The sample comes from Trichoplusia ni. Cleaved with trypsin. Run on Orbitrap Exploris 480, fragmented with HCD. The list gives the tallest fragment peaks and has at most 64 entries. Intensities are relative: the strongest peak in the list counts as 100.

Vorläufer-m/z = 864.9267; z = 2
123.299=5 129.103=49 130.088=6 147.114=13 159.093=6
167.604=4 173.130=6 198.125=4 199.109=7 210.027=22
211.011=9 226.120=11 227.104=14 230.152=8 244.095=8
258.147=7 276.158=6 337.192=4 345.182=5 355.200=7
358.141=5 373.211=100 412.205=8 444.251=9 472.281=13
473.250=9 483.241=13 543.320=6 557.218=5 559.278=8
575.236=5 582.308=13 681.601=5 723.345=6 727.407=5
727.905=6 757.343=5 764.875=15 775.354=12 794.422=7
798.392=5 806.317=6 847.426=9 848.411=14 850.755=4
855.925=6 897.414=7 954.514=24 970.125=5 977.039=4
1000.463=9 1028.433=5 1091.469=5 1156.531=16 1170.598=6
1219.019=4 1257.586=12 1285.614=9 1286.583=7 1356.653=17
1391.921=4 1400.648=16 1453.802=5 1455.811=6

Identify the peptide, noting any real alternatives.
VTKDDSEPQWAVPEK
Est. probability: 99%
Alternatives: none close

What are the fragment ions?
{"147.114": "y1", "276.158": "y2", "373.211": "y3", "472.281": "y4", "543.320": "y5", "954.514": "y8", "1170.598": "y10", "1285.614": "y11", "1400.648": "y12", "764.875": "y13^2", "444.251": "b4", "559.278": "b5", "775.354": "b7", "1000.463": "b9", "1257.586": "b11", "1356.653": "b12", "129.103": "y1-H2O", "130.088": "y1-NH3", "258.147": "y2-H2O", "355.200": "y3-H2O", "757.343": "b7-H2O", "173.130": "a2", "855.925": "precursor-H2O^2", "198.125": "PQ-CO internal", "199.109": "EP-CO internal", "226.120": "PQ internal", "227.104": "EP internal", "230.152": "TK internal", "345.182": "TKD internal", "412.205": "PQW internal", "483.241": "PQWA internal", "582.308": "PQWAV internal", "159.093": "immonium W"}

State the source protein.
Kinesin-like protein KIF20B isoform X1 (LOC113499871, A0A7E5W7P1), residues 961 to 975.

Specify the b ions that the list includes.
b4, b5, b7, b9, b11 and b12.

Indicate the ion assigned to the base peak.
The ion y3 gives the peak at m/z 373.211; it corresponds to the last 3 residues (PEK), charge 1+.